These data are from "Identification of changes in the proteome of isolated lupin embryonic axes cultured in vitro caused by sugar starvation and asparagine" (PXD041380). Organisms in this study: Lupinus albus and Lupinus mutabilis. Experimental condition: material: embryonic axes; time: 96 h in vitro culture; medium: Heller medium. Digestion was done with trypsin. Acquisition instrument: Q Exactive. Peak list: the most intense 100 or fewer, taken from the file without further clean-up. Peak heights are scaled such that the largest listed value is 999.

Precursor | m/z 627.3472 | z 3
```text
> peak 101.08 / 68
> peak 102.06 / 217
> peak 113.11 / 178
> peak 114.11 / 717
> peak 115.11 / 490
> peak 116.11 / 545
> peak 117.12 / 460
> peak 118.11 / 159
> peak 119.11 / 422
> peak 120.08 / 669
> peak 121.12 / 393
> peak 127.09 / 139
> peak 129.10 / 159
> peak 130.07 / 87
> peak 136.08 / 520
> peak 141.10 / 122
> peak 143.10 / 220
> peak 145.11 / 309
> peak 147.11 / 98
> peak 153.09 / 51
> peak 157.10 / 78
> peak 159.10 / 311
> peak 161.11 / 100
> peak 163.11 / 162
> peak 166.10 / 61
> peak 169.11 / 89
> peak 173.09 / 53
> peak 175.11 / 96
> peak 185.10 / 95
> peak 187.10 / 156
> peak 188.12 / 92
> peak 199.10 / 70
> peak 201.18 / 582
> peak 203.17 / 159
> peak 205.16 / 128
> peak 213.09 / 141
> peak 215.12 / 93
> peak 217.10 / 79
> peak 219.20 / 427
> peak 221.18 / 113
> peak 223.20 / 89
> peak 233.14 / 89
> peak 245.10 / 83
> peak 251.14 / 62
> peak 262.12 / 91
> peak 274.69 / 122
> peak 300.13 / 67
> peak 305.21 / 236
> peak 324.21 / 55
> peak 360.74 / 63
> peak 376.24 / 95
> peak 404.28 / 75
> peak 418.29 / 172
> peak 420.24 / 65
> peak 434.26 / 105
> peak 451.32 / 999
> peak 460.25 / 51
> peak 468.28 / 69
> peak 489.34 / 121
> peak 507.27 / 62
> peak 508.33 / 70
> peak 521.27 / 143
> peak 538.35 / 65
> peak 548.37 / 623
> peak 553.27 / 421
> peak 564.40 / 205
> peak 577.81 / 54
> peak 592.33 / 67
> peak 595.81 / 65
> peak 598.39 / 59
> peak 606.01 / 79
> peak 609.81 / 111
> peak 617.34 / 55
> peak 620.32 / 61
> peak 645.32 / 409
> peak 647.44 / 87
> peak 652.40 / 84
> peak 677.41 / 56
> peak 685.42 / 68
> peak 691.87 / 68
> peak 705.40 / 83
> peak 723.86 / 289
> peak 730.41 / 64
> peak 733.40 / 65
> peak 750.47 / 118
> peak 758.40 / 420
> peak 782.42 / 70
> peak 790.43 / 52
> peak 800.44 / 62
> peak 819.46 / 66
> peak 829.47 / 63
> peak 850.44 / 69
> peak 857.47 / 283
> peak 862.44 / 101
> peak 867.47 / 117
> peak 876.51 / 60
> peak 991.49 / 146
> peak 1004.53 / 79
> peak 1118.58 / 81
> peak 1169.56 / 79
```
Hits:
1. (+304.21)-N(-17.03)GGELVFGGVDPK(+304.21)	favoured
Measured neutral mass: 1879.020 Da
Identified fragments:
ion	m/z
y1	451.32
y2	548.37
y2^2+	274.69
y6	876.51
b4	645.32
b5	758.40
b6	857.47
b7	1004.53
b9	1118.58
a5	730.41
a6	829.47
internal FGG	262.12
cleaved tag	305.21
tag reporter	113.11
tag reporter	114.11
tag reporter	115.11
tag reporter	116.11
tag reporter	117.12
tag reporter	118.11
tag reporter	119.11
tag reporter	121.12